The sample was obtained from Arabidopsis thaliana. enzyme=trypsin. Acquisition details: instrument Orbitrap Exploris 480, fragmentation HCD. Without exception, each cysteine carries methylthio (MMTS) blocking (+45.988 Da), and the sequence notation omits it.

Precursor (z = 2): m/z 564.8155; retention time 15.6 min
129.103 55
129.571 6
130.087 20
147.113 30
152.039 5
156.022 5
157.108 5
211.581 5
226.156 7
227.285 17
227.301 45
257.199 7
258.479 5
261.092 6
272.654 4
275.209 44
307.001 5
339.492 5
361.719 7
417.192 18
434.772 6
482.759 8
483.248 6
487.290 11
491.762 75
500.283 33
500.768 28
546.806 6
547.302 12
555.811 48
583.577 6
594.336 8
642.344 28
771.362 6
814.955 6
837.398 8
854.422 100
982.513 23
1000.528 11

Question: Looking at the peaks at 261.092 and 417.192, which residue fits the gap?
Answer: Spacing 156.100 -> arginine (R), residue mass 156.101.

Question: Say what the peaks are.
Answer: y1 147.113; y2 275.209; y4 487.290; y7(2+) 434.772; b2 261.092; b3 417.192; b5 642.344; b7 854.422; b8 982.513; b8(2+) 491.762; y1-18 129.103; y1-17 130.087; y2-18 257.199; b7-17 837.398; b8-18(2+) 482.759; b8-17(2+) 483.248; p-18(2+) 555.811; int PK 226.156

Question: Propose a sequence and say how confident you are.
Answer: MERPKPDKK - 95%

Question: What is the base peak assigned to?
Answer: Ion: b7. m/z: 854.422. Corresponds to the first 7 residues (MERPKPD), charge 1+.

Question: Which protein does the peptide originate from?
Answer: DEAD-box ATP-dependent RNA helicase 28 (RH28, Q9ZRZ8), residues 725 to 733; the same sequence is also encoded elsewhere (other genes: 3).

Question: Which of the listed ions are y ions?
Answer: y1, y2, y4 and y7.